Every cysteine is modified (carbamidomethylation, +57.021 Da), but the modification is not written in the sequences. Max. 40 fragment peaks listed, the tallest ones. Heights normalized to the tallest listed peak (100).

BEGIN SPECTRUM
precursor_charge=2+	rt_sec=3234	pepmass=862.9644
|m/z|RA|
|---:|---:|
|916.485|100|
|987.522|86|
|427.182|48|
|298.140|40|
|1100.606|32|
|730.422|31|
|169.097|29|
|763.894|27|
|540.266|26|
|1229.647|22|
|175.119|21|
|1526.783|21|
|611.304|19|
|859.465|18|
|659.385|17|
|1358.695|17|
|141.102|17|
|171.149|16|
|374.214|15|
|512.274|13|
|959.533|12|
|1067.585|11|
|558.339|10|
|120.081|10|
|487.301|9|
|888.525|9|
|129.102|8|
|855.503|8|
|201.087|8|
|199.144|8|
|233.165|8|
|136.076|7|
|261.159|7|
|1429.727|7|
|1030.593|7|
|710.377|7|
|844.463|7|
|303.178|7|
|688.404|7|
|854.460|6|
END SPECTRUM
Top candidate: VVPAEELAGEATALAQR (confidence 0.99)
Backbone bonds with an ion: 15 of 16 | Protein: Acyl-CoA hydratase (FRAAL0396, Q0RTM7) | Position in protein: 186-202 | Taxon: Frankia alni | Observed mass: 1723.914 Da
Annotation: 141.102 [internal-PA-CO], 169.097 [internal-PA], 171.149 [a(2)], 175.119 [y(1)], 199.144 [b(2)], 201.087 [internal-AE], 298.140 [internal-PAE], 303.178 [y(2)], 374.214 [y(3)], 427.182 [internal-PAEE], 487.301 [y(4)], 540.266 [internal-PAEEL], 558.339 [y(5)], 611.304 [internal-PAEELA], 659.385 [y(6)], 730.422 [y(7)], 763.894 [y(15)^2], 859.465 [y(8)], 916.485 [y(9)], 987.522 [y(10)], 1100.606 [y(11)], 1229.647 [y(12)], 1358.695 [y(13)], 1429.727 [y(14)], 1526.783 [y(15)]

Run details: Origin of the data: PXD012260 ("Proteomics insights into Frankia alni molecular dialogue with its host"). Origin (species): Frankia alni ACN14a. Experimental condition: strain: ACN14a. The sample was digested using trypsin. Spectra were acquired on Q Exactive.